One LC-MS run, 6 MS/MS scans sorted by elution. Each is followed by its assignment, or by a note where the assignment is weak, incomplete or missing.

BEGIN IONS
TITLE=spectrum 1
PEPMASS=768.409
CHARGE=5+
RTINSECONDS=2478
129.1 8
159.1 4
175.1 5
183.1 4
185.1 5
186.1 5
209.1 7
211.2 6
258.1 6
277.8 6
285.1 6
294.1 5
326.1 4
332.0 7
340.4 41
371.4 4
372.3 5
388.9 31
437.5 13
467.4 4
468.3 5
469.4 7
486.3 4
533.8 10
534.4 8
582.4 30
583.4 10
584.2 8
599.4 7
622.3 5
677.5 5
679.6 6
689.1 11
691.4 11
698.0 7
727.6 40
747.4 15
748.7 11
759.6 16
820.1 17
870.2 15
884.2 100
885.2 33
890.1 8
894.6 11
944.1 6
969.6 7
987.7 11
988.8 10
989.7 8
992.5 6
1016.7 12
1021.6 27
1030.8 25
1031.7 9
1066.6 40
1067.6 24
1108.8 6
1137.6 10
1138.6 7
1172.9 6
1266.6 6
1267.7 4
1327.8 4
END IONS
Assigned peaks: 371.4 (y3), 186.1 (y3^2+), 599.4 (y5), 969.6 (y9), 1066.6 (y10), 533.8 (y10^2+), 1137.6 (y11), 1266.6 (y12), 698.0 (y13^2+), 747.4 (y14^2+), 987.7 (y19^2+), 691.4 (y20^3+), 372.3 (b3), 469.4 (b4), 582.4 (b5), 340.4 (b6^2+), 388.9 (b7^2+), 437.5 (b8^2+), 820.1 (b15^2+), 884.2 (b16^2+), 1030.8 (b19^2+), 1108.8 (b21^2+), 1172.9 (b22^2+), 129.1 (y1-H2O), 467.4 (y4-H2O), 468.3 (y4-NH3), 1021.6 (b19-H2O^2+ or y29^3+), 583.4 (b5 M+1), 1067.6 (y10 M+1), 1138.6 (y11 M+1), 1267.7 (y12 M+1)
Suggested sequence: TNRPLPPPPSQRPAEQPPVVGQVQEAPSIGLNNSHK isolated at M+1
Posterior probability: 85%
Explained intensity: 62% | Bonds covered: 19 of 35 | Protein match: Rho GTPase-activating protein 32 (Arhgap32, Q811P8) | Precursor neutral mass: 3837.009 Da (M+1 peak)

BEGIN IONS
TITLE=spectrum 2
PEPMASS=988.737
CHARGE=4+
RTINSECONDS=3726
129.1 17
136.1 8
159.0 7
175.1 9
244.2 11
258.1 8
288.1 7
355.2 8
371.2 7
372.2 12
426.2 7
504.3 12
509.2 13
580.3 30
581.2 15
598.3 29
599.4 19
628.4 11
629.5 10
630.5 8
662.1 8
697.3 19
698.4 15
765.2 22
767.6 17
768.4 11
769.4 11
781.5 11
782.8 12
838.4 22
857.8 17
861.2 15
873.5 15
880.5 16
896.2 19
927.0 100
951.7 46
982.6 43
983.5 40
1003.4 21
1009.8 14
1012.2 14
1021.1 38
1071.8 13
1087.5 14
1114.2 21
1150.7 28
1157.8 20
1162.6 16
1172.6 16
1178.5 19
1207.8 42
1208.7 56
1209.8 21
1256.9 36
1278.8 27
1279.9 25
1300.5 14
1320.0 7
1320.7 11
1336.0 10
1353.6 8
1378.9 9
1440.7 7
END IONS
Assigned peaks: 175.1 (y1), 288.1 (y2), 1021.1 (y20^2+), 1114.2 (y22^2+), 1157.8 (y23^2+), 1256.9 (y25^2+), 838.4 (y25^3+), 1300.5 (y26^2+), 1336.0 (y27^2+), 372.2 (b3), 598.3 (b11^2+), 1353.6 (b13), 1440.7 (b14), 1278.8 (b27^2+), 857.8 (y17-H3PO4^2+), 1012.2 (y20-H2O^2+), 355.2 (b3-NH3), 1178.5 (b25^2+ or b11-NH3), 1207.8 (y25-H3PO4^2+ or y24^2+)
Suggested sequence: NQENVSHLSVSSASPTSSVASAAGSVTSSSLQKS[Phospho]PTLLR
Posterior probability: 75%
Other possibilities: NQENVSHLSVSSASPTSSVASAAGSVTSSS[Phospho]LQKSPTLLR 5%
Protein match: Protein AF-10 (Mllt10, O54826) | Precursor neutral mass: 3950.919 Da

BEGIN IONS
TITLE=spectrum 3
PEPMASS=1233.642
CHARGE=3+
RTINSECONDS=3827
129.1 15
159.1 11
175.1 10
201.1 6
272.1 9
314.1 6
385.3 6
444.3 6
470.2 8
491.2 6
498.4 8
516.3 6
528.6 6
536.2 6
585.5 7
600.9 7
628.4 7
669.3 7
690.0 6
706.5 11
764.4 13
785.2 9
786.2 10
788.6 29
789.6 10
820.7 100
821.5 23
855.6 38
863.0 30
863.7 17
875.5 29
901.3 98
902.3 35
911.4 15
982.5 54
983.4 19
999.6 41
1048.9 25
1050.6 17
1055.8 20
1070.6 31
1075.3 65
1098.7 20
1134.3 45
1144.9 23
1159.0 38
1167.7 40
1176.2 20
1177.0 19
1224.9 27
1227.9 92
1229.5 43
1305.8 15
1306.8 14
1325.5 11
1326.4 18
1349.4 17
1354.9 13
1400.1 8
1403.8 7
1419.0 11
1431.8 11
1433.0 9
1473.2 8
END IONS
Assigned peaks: 175.1 (y1), 272.1 (y2), 385.3 (y3), 498.4 (y4), 585.5 (y5), 1048.9 (y10), 1431.8 (y14), 491.2 (b5), 764.4 (b8), 1134.3 (b21^2+), 1433.0 (y14 M+1)
Suggested sequence: KSSTSSGEVQEDPQELRPVPDTPGQPVPAVSLLPR isolated at M+1
Posterior probability: 85%
Explained intensity: 11% | Bonds covered: 9 of 34 | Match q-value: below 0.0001 | Protein match: NUAK family SNF1-like kinase 2 (Nuak2, Q8BZN4) | Precursor neutral mass: 3697.904 Da (M+1 peak)

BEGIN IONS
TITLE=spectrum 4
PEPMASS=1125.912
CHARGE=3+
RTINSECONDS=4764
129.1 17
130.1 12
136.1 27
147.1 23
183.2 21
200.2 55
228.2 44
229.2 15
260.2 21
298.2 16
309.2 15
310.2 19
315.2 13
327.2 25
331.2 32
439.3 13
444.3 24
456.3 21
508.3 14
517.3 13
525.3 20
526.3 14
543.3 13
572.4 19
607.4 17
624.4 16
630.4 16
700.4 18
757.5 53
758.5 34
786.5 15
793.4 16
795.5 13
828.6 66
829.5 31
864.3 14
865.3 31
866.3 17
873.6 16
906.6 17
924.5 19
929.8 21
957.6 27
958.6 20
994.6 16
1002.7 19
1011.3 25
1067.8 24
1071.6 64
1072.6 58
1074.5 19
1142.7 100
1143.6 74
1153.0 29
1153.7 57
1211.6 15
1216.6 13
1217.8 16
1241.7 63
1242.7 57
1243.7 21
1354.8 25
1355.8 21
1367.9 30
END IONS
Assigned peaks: 147.1 (y1), 260.2 (y2), 331.2 (y3), 444.3 (y4), 572.4 (y5), 700.4 (y6), 757.5 (y7), 828.6 (y8), 957.6 (y9), 1143.6 (y11), 1242.7 (y12), 1355.8 (y13), 1074.5 (y20^2+), 1367.9 (y26^2+), 228.2 (b2), 327.2 (b3), 456.3 (b4), 543.3 (b5), 929.8 (b18^2+), 1067.8 (b20^2+), 129.1 (y1-H2O), 309.2 (b3-H2O), 310.2 (b3-NH3), 439.3 (b4-NH3), 525.3 (b5-H2O), 624.4 (b6-H2O), 795.5 (b8-H2O), 924.5 (b9-NH3), 1211.6 (b12-NH3), 200.2 (a2), 1153.0 (y22^2+ or b22^2+), 136.1 (immonium Y), 758.5 (y7 M+1), 829.5 (y8 M+1), 958.6 (y9 M+1), 1243.7 (y12 M+1)
Suggested sequence: QVVESVGNQMGVGKESDIYIVAN[Deamidated]EAGQQLALK
Posterior probability: 35%
Other possibilities: QVVESVGNQMGVGKESDIYIVANEAGQQLALK isolated at M+1 20%; QVVESVGNQ[Deamidated]MGVGKESDIYIVANEAGQQLALK 15%; QVVESVGN[Deamidated]QMGVGKESDIYIVANEAGQQLALK 10%
Precursor neutral mass: 3374.714 Da

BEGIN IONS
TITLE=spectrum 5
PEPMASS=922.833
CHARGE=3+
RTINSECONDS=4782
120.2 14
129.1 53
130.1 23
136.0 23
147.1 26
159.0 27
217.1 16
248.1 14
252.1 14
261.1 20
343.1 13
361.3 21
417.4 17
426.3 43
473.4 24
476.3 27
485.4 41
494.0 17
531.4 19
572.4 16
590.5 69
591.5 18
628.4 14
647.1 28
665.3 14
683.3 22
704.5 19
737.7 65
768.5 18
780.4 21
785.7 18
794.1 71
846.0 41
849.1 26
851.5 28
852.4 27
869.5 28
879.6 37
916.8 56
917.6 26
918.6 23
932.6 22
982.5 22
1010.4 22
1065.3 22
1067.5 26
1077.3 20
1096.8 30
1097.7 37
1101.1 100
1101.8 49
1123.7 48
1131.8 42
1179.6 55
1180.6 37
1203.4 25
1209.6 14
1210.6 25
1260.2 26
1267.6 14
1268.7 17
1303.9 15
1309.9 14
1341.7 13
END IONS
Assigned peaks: 147.1 (y1), 248.1 (y2), 361.3 (y3), 476.3 (y4), 704.5 (y6), 485.4 (y8^2+), 1179.6 (y10), 590.5 (y10^2+), 647.1 (y11^2+), 768.5 (y14^2+), 1097.7 (y19^2+), 159.0 (b2), 572.4 (b6), 737.7 (b14^2+), 794.1 (b15^2+), 1203.4 (b22^2+), 129.1 (y1-H2O), 343.1 (y3-H2O or b7^2+), 916.8 (precursor-H2O^3+), 120.2 (immonium F), 1180.6 (y10 M+1)
Suggested sequence: ASLKGDLREFLGGEIPLHQLDDLTK isolated at M+1
Posterior probability: 99%
Explained intensity: 40% | Bonds covered: 11 of 24 | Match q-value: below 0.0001 | Protein match: Unconventional myosin-XIX (Myo19, Q5SV80) | Precursor neutral mass: 2765.477 Da (M+1 peak)

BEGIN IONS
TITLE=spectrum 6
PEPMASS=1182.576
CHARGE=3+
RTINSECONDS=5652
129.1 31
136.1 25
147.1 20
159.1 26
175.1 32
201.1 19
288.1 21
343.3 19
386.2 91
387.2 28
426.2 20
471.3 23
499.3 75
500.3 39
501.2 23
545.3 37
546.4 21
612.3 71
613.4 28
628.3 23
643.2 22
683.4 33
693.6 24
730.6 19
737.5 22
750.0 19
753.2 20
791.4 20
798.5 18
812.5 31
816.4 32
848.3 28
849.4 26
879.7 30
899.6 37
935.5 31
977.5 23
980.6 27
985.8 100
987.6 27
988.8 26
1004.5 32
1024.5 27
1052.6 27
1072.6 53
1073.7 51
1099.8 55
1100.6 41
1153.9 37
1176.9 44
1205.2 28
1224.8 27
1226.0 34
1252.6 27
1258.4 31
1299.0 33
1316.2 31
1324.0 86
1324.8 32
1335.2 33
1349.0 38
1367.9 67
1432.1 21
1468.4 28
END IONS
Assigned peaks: 175.1 (y1), 288.1 (y2), 545.3 (y4), 935.5 (y8), 1072.6 (y9), 1324.0 (y23^2+), 1432.1 (y25^2+), 1099.8 (y29^3+), 386.2 (b3), 499.3 (b4), 612.3 (b5), 683.4 (b6), 812.5 (b7), 899.6 (b8), 1349.0 (b24^2+), 643.2 (y5-NH3), 471.3 (a4), 159.1 (immonium W), 387.2 (b3 M+1), 613.4 (b5 M+1)
Suggested sequence: TFHLIAESPEDASQWFSVLSQVHSSTDQEIR isolated at M+1
Posterior probability: 80%
Other possibilities: TFHLIAESPEDASQ[Deamidated]WFSVLSQVHSSTDQEIR 15%
Protein match: Unconventional myosin-X (Myo10, F8VQB6) | Precursor neutral mass: 3544.706 Da (M+1 peak)

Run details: Source species: Mus musculus. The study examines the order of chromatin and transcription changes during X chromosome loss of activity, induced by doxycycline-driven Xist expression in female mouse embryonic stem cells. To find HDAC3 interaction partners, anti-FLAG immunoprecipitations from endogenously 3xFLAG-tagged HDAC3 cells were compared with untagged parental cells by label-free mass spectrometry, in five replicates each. The sample: strain: TX1072 female embryonic stem cell line or derived clone; material: embryonic stem cell nuclear extract; extract: anti-FLAG immunoprecipitation, on-bead digest. The protease used was trypsin. Instrument: Orbitrap Fusion (fragmentation by HCD). Fragment masses are of low resolution, good to about 0.5 m/z.